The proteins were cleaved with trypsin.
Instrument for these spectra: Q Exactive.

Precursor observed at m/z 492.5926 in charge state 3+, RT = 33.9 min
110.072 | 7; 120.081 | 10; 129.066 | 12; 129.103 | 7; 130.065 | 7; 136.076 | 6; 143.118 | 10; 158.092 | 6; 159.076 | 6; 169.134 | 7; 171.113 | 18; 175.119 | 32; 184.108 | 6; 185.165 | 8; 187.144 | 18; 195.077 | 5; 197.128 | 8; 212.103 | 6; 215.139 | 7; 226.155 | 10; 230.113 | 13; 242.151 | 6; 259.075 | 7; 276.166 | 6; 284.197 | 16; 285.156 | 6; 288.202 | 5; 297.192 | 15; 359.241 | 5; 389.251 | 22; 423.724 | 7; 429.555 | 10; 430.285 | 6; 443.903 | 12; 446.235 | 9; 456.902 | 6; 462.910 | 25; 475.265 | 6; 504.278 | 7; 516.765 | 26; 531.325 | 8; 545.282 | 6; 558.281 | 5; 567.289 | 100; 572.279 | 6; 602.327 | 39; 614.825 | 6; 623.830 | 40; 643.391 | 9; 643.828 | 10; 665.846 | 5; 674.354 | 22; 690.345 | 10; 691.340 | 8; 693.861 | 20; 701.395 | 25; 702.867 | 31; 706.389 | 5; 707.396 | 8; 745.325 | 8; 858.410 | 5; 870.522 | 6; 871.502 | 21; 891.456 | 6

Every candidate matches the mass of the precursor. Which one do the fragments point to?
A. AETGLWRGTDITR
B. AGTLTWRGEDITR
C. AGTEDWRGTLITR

(B)
Series b and y, matched ions: 5 for A, 13 for B and 8 for C.

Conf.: 99%
Annotated peaks: 129.066 [b2+], 158.092 [y1-NH3+], 159.076 [internal-GT], 175.119 [y1+], 187.144 [internal-TL-CO], 197.128 [internal-TL-H2O], 212.103 [b3-H2O+], 215.139 [internal-TL], 230.113 [b3+], 276.166 [y2+], 389.251 [y3+], 423.724 [y7++], 504.278 [y4+], 516.765 [y8++], 558.281 [y9-H2O++], 567.289 [y9++], 614.825 [y10-H2O++], 623.830 [y10++], 665.846 [y11-NH3++], 674.354 [y11++], 690.345 [y6+], 693.861 [y12-H2O++], 702.867 [y12++]
Likely interfering peptide: IGLVGVNGAGK (2+), giving 171.113 [b2+], 284.197 [b3+], 446.235 [y5+], 602.327 [y7+], 701.395 [y8+], 871.502 [y10+]